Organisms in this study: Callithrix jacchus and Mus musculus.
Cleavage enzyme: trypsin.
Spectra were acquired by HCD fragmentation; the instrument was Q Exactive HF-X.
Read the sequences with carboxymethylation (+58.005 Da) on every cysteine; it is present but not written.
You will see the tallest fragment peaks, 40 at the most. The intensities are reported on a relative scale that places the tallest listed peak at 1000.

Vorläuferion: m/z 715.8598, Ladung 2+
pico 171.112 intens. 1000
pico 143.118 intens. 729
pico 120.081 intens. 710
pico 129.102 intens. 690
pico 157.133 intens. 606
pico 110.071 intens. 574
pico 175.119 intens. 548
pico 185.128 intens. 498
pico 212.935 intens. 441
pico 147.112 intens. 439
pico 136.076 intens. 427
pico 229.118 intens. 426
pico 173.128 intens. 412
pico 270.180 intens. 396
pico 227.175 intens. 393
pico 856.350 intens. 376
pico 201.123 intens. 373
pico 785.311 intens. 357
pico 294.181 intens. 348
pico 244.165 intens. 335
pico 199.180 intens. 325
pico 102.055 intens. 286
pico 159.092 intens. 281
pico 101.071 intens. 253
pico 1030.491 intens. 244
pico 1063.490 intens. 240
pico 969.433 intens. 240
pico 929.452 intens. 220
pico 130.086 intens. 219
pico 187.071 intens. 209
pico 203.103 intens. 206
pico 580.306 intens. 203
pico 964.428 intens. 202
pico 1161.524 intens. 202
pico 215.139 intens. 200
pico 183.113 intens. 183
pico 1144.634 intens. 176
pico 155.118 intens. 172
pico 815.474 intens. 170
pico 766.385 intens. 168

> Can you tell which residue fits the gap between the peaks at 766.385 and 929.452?
The distance between the peaks is 163.067, which fits the residue mass of tyrosine (Y), 163.063.

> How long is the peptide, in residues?
12 residues in total.

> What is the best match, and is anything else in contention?
AVVMTYWTNFAK
Confidence: 99%
Alternative assignments: n/a

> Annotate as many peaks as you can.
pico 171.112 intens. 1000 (b2)
pico 143.118 intens. 729 (a2)
pico 120.081 intens. 710 (imm F)
pico 129.102 intens. 690 (y1-H2O)
pico 157.133 intens. 606 (none)
pico 110.071 intens. 574 (none)
pico 175.119 intens. 548 (none)
pico 185.128 intens. 498 (none)
pico 212.935 intens. 441 (none)
pico 147.112 intens. 439 (y1)
pico 136.076 intens. 427 (imm Y)
pico 229.118 intens. 426 (none)
pico 173.128 intens. 412 (none)
pico 270.180 intens. 396 (b3)
pico 227.175 intens. 393 (none)
pico 856.350 intens. 376 (none)
pico 201.123 intens. 373 (y2-NH3)
pico 785.311 intens. 357 (none)
pico 294.181 intens. 348 (none)
pico 244.165 intens. 335 (none)
pico 199.180 intens. 325 (none)
pico 102.055 intens. 286 (none)
pico 159.092 intens. 281 (imm W)
pico 101.071 intens. 253 (none)
pico 1030.491 intens. 244 (y8)
pico 1063.490 intens. 240 (none)
pico 969.433 intens. 240 (none)
pico 929.452 intens. 220 (y7)
pico 130.086 intens. 219 (y1-NH3)
pico 187.071 intens. 209 (none)
pico 203.103 intens. 206 (none)
pico 580.306 intens. 203 (y5)
pico 964.428 intens. 202 (none)
pico 1161.524 intens. 202 (none)
pico 215.139 intens. 200 (none)
pico 183.113 intens. 183 (none)
pico 1144.634 intens. 176 (none)
pico 155.118 intens. 172 (none)
pico 815.474 intens. 170 (none)
pico 766.385 intens. 168 (y6)

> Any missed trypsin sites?
No site was missed.